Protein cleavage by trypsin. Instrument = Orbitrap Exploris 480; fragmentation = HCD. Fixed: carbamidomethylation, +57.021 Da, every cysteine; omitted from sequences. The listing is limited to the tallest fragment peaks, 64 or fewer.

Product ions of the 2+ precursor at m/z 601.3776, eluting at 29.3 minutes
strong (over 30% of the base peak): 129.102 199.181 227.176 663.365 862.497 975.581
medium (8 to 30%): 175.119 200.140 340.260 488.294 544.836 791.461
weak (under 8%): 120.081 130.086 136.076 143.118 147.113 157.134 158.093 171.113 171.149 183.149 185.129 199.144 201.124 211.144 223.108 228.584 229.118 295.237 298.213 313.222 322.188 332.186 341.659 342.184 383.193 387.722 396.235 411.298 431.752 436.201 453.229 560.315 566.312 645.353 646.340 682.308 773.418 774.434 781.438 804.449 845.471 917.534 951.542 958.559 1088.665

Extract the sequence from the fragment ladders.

In neutral form, the 2+ precursor at m/z 601.3776 has a mass of 1200.741 Da.

Start at 19.018 (water plus a proton) and follow the y series from the C-terminus:
y1 175.119: +156.101 = R
y2 322.188: +147.069 = F
y3 453.229: +131.041 = M
y4 566.312: +113.083 = L/I
y5 663.365: +97.053 = P
y6 791.461: +128.096 = K
y7 862.497: +71.036 = A
y8 975.581: +113.084 = L/I
y9 1088.665: +113.084 = L/I
Beyond the last y ion, up to the whole peptide (MH+): 113.08 = L/I

b ladder (N-terminus first), start = proton (1.007):
b2 227.176: +226.169 = maybe L/I + L/I
b3 340.260: +113.084 = L/I
b4 411.298: +71.038 = A

So the match is ILIAKPIMFR, and its mass works out to 1200.742 Da. The masses do not tell L from I, so that choice is not read from the ladders.

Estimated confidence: very high, 99%
Interpreted peaks: 120.081 (F immonium) | 157.134 (internal-IA-28) | 158.093 (y1-17) | 175.119 (y1) | 183.149 (internal-PI-28) | 185.129 (internal-IA) | 199.181 (a2) | 200.140 (internal-AK) | 211.144 (internal-PI) | 227.176 (b2) | 298.213 (internal-LIA) | 313.222 (internal-IAK) | 322.188 (y2) | 332.186 (y5^2+) | 340.260 (b3) | 342.184 (internal-PIM) | 387.722 (y6-17^2+) | 396.235 (y6^2+) | 411.298 (b4) | 431.752 (y7^2+) | 436.201 (y3-17) | 453.229 (y3) | 488.294 (y8^2+) | 544.836 (y9^2+) | 566.312 (y4) | 646.340 (y5-17) | 663.365 (y5) | 774.434 (y6-17) | 791.461 (y6) | 845.471 (y7-17) | 862.497 (y7) | 958.559 (y8-17) | 975.581 (y8) | 1088.665 (y9)